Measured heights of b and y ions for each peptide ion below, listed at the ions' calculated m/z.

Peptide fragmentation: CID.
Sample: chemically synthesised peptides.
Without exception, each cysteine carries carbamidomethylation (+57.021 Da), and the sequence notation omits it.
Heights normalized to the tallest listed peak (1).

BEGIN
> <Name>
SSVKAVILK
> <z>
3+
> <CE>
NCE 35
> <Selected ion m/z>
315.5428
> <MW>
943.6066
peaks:
147.11 [0.14] y1
175.07 [0.15] b2
187.14 [0.10] y3^2
236.68 [0.07] y4^2
237.14 [0.07] b5^2
260.20 [0.39] y2
274.14 [0.01] b3
286.67 [0.13] b6^2
336.24 [0.05] y6^2
343.22 [0.03] b7^2
373.28 [0.34] y3
385.78 [1.00] y7^2
399.76 [0.01] b8^2
402.23 [0.02] b4
429.29 [0.34] y8^2
472.35 [0.02] y4
473.27 [0.05] b5
543.39 [0.04] y5
572.34 [0.11] b6
671.48 [0.01] y6
685.42 [0.01] b7
END

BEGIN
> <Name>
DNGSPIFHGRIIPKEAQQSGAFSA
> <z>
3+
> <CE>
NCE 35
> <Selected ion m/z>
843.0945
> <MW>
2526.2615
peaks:
287.10 [0.01] b3
324.16 [0.04] y3
374.13 [0.03] b4
395.19 [0.01] y4
452.21 [0.01] y5
463.21 [0.01] b9^2
471.18 [0.01] b5
539.25 [0.03] y6
541.26 [0.05] b10^2
562.27 [0.01] y11^2
584.27 [0.04] b6
597.80 [0.18] b11^2
610.80 [0.04] y12^2
654.35 [0.30] b12^2
667.30 [0.04] y7
667.34 [0.04] y13^2
702.87 [0.02] b13^2
723.88 [0.04] y14^2
731.34 [0.04] b7
766.92 [0.11] b14^2
795.36 [0.08] y8
801.93 [0.12] y15^2
830.44 [0.04] y16^2
831.44 [0.13] b15^2
866.96 [0.04] b16^2
868.39 [0.08] b8
898.97 [0.09] y17^2
925.42 [0.02] b9
930.99 [0.10] b17^2
972.51 [0.14] y18^2
995.02 [0.18] b18^2
995.44 [0.18] y10
1038.53 [0.11] b19^2
1067.05 [0.11] b20^2
1077.58 [1.00] y20^2
1081.52 [0.02] b10
1102.56 [0.58] b21^2
1121.09 [0.08] y21^2
1123.54 [0.02] y11
1149.60 [0.16] y22^2
1176.10 [0.41] b22^2
1194.60 [0.02] b11
1206.62 [0.01] y23^2
1219.61 [0.01] b23^2
1220.59 [0.17] y12
1307.69 [0.12] b12
1333.67 [0.01] y13
1404.74 [0.01] b13
1446.76 [0.01] y14
1532.83 [0.01] b14
1602.86 [0.01] y15
1661.88 [0.01] b15
1796.94 [0.01] y17
END

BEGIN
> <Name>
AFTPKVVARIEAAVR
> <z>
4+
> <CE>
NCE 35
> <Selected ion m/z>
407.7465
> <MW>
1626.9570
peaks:
137.60 [0.01] y2^2
173.12 [0.01] y3^2
175.12 [0.01] y1
208.63 [0.01] y4^2
219.11 [0.05] b2
272.17 [0.01] y7^3
273.16 [0.01] y5^2
273.16 [0.01] b5^2
274.19 [0.01] y2
295.85 [0.01] y8^3
320.16 [0.01] b3
322.69 [0.01] b6^2
324.20 [0.01] b9^3
328.87 [0.03] y9^3
345.22 [0.01] y3
361.89 [0.07] y10^3
361.89 [0.07] b10^3
372.23 [0.01] b7^2
404.59 [0.01] y11^3
404.91 [0.01] b11^3
416.26 [0.01] y4
417.21 [0.01] b4
428.59 [0.01] b12^3
443.27 [0.19] y8^2
470.62 [1.00] y13^3
485.29 [0.01] b14^3
485.80 [0.01] b9^2
492.80 [0.13] y9^2
519.65 [0.14] y14^3
542.34 [0.02] y10^2
542.34 [0.02] b10^2
545.30 [0.01] y5
545.31 [0.01] b5
606.38 [0.01] y11^2
606.86 [0.01] b11^2
642.38 [0.01] b12^2
644.38 [0.01] b6
654.91 [0.01] y12^2
658.39 [0.01] y6
677.90 [0.01] b13^2
727.43 [0.01] b14^2
743.45 [0.01] b7
END

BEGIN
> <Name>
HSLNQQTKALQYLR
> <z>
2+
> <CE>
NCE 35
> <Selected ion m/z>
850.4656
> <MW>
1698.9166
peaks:
288.20 [0.02] y2
338.18 [0.03] b3
405.20 [0.01] b7^2
446.27 [0.01] y7^2
451.27 [0.17] y3
452.23 [0.14] b4
469.25 [0.04] b8^2
561.31 [0.05] b10^2
579.32 [0.28] y4
580.28 [0.19] b5
624.86 [0.05] y10^2
625.34 [0.05] b11^2
681.88 [0.09] y11^2
692.41 [0.37] y5
706.87 [0.02] b12^2
708.34 [0.13] b6
738.42 [0.63] y12^2
763.41 [0.59] b13^2
763.45 [0.59] y6
781.94 [1.00] y13^2
809.39 [0.13] b7
891.54 [0.25] y7
937.48 [0.17] b8
992.59 [0.40] y8
1008.52 [0.04] b9
1120.65 [0.32] y9
1121.61 [0.29] b10
1248.71 [0.21] y10
1249.66 [0.22] b11
1362.75 [0.30] y11
1412.73 [0.03] b12
1475.83 [0.19] y12
1525.81 [0.12] b13
1562.86 [0.05] y13
END

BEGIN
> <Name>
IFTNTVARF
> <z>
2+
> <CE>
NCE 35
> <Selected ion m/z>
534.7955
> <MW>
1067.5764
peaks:
166.09 [0.08] y1
261.16 [0.41] b2
322.19 [0.17] y2
354.20 [0.01] y6^2
362.21 [0.13] b3
393.22 [0.34] y3
404.72 [0.09] y7^2
452.26 [0.83] b8^2
476.25 [0.05] b4
478.25 [0.07] y8^2
492.29 [0.20] y4
577.30 [0.08] b5
593.34 [0.11] y5
676.37 [0.11] b6
707.38 [0.19] y6
747.40 [0.05] b7
808.43 [1.00] y7
903.50 [0.19] b8
955.50 [0.07] y8
END

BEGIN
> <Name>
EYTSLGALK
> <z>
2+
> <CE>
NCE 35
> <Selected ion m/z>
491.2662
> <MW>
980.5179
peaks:
147.11 [0.07] y1
251.17 [0.01] y5^2
260.20 [0.23] y2
293.11 [0.04] b2
331.23 [0.09] y3
345.21 [0.18] y7^2
388.26 [1.00] y4
394.16 [0.01] b3
501.34 [0.27] y5
588.37 [0.38] y6
594.28 [0.11] b5
651.30 [0.01] b6
689.42 [0.25] y7
722.34 [0.01] b7
835.42 [0.02] b8
852.48 [0.01] y8
END

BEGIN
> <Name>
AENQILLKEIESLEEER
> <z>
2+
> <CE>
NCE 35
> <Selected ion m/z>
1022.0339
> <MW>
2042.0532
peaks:
304.16 [0.06] y2
315.13 [0.02] b3
433.20 [0.09] y3
443.19 [0.08] b4
502.75 [0.01] y8^2
520.29 [0.02] b9^2
556.27 [0.13] b5
562.25 [0.09] y4
567.27 [0.01] y9^2
576.83 [0.01] b10^2
631.32 [0.02] y10^2
641.36 [0.03] b11^2
669.36 [0.13] b6
675.33 [0.07] y5
684.87 [0.01] b12^2
687.86 [0.02] y11^2
741.41 [0.01] b13^2
744.40 [0.06] y12^2
762.36 [0.48] y6
782.44 [0.17] b7
800.94 [0.04] y13^2
805.94 [0.01] b14^2
864.97 [0.03] y14^2
891.41 [0.33] y7
910.54 [0.03] b8
934.98 [0.01] b16^2
986.52 [0.04] y16^2
1004.49 [0.64] y8
1039.58 [0.13] b9
1133.53 [1.00] y9
1152.66 [0.14] b10
1261.63 [0.92] y10
1281.70 [0.19] b11
1368.74 [0.02] b12
1374.71 [0.64] y11
1481.82 [0.03] b13
1487.80 [0.59] y12
1600.88 [0.09] y13
1610.86 [0.05] b14
1728.94 [0.01] y14
1739.91 [0.04] b15
1842.98 [0.01] y15
1868.95 [0.05] b16
END

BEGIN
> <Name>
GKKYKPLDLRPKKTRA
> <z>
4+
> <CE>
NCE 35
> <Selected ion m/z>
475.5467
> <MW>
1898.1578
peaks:
159.10 [0.01] y4^3
174.11 [0.01] y3^2
186.12 [0.12] b2
201.80 [0.01] y5^3
234.15 [0.01] y6^3
234.81 [0.01] b6^3
238.15 [0.01] y4^2
239.14 [0.01] b4^2
246.16 [0.01] y2
286.19 [0.01] y7^3
302.20 [0.01] y5^2
303.19 [0.11] b5^2
310.85 [0.01] b8^3
314.22 [0.03] b3
323.88 [0.14] y8^3
347.20 [0.02] y3
348.55 [0.01] b9^3
350.73 [0.03] y6^2
351.72 [0.05] b6^2
362.22 [0.01] y9^3
399.92 [0.02] y10^3
400.58 [0.04] b10^3
408.26 [0.13] b7^2
428.78 [0.04] y7^2
432.27 [0.88] y11^3
465.77 [0.23] b8^2
474.97 [0.01] y12^3
475.30 [0.01] y4
475.63 [0.01] b12^3
477.28 [0.01] b4
485.32 [0.99] y8^2
518.33 [0.01] b13^3
522.32 [0.01] b9^2
529.32 [0.20] y13^3
542.83 [0.35] y9^2
599.37 [0.15] y10^2
600.37 [0.15] b10^2
603.39 [0.03] y5
605.38 [0.12] b5
614.72 [0.01] y15^3
647.90 [1.00] y11^2
648.89 [0.22] b11^2
700.45 [0.07] y6
702.43 [0.01] b6
711.95 [0.10] y12^2
712.94 [0.04] b12^2
776.99 [0.01] b13^2
793.48 [0.15] y13^2
815.51 [0.01] b7
827.51 [0.01] b14^2
930.54 [0.03] b8
969.63 [0.01] y8
END

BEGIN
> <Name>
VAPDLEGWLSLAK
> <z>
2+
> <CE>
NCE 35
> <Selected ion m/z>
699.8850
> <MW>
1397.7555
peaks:
218.15 [0.01] y2
268.17 [0.01] b3
331.23 [0.01] y3
359.22 [0.01] y6^2
383.19 [0.01] b4
418.27 [0.03] y4
452.25 [0.01] y8^2
496.28 [0.01] b5
531.35 [0.02] y5
566.31 [0.01] y10^2
614.83 [1.00] y11^2
625.32 [0.03] b6
650.35 [0.02] y12^2
682.34 [0.02] b7
717.43 [0.01] y6
774.45 [0.04] y7
868.42 [0.02] b8
903.49 [0.03] y8
981.50 [0.03] b9
1016.58 [0.01] y9
1068.54 [0.01] b10
1131.60 [0.01] y10
1181.62 [0.01] b11
1228.66 [0.03] y11
1252.66 [0.02] b12
1299.69 [0.01] y12
END

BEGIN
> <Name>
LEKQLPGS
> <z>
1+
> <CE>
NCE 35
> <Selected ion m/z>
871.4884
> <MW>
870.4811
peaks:
243.13 [0.01] b2
260.12 [0.02] y3
371.23 [0.03] b3
373.21 [0.02] y4
499.29 [0.15] b4
501.27 [0.03] y5
612.37 [1.00] b5
629.36 [0.09] y6
709.42 [0.04] b6
758.40 [0.01] y7
766.45 [0.12] b7
END